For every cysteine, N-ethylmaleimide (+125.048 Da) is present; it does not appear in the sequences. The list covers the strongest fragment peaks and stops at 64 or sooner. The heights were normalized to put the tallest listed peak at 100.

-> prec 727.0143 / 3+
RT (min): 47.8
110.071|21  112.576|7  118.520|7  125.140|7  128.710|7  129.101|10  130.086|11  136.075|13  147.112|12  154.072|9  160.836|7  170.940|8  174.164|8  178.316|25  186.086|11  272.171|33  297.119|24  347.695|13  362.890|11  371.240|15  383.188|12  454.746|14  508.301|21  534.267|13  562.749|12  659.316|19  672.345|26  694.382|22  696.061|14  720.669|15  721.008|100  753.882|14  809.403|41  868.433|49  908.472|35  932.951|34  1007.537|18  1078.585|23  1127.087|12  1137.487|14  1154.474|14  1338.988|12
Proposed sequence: EGQETQYHQAVVDWHVPR, high
Modified residues: none
Elemental formula: C96H139N29O30
Mass error: -1.5 ppm
Intensity explained: 68%
Peak labels: 110.071: imm. H, 136.075: imm. Y, 186.086: int. GQ, 272.171: y2, 297.119: b3-H2O, 347.695: y5++, 371.240: y3, 454.746: y7++, 508.301: y4, 672.345: y11++, 694.382: y5, 721.008: p-H2O+++, 753.882: y12++, 809.403: y6, 868.433: y14++, 908.472: y7, 932.951: y15++, 1007.537: y8, 1078.585: y9, 1154.474: b10-H2O

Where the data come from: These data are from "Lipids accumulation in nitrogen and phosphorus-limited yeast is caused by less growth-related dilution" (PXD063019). Species in the dataset: Yarrowia lipolytica and Rhodotorula toruloides. Recorded for this sample: strain: IFO0880; material: cells; method: label-free data-dependent acquisition, Orbitrap Fusion Lumos. The proteins had been digested by trypsin. Fragmentation type: HCD.